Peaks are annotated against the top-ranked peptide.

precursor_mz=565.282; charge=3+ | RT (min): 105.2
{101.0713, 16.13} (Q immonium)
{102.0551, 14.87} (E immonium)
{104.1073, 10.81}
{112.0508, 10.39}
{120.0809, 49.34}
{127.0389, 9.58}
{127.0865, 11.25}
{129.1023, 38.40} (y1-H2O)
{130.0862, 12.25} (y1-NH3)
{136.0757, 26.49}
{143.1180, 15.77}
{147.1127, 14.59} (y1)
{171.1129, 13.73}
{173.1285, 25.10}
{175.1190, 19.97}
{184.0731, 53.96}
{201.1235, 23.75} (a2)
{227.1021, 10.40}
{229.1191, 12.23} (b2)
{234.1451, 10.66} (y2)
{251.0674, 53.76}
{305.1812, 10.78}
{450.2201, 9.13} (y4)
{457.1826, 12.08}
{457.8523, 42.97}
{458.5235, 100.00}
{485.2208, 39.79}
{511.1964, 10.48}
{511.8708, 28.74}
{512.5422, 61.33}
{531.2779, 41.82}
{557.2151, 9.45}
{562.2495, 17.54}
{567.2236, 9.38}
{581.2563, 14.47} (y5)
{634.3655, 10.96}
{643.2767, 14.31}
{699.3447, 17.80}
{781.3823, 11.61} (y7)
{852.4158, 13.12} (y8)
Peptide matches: {"VEGELSQVASLMSESK": "90%"}
Modifications: none
Chemical formula: C70H120N18O28S
Monoisotopic mass: 1692.8240 Da
Intensity explained: 21%
Bonds covered: 7 of 15
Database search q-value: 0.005
Protein: ATP synthase subunit O, mitochondrial (D9Q98_000578, A0A9D4TYM1)
Protein positions: 62-77
Species: Chlorella vulgaris
Precursor neutral mass: 1692.824 Da

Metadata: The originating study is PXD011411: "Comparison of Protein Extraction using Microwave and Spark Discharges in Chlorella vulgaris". Source species: Chlorella vulgaris. Recorded for this sample: material: whole cells; treatment: spark discharge; extract: pellet; time: directly processed. Cleaved with trypsin. Acquisition: HCD on Q Exactive.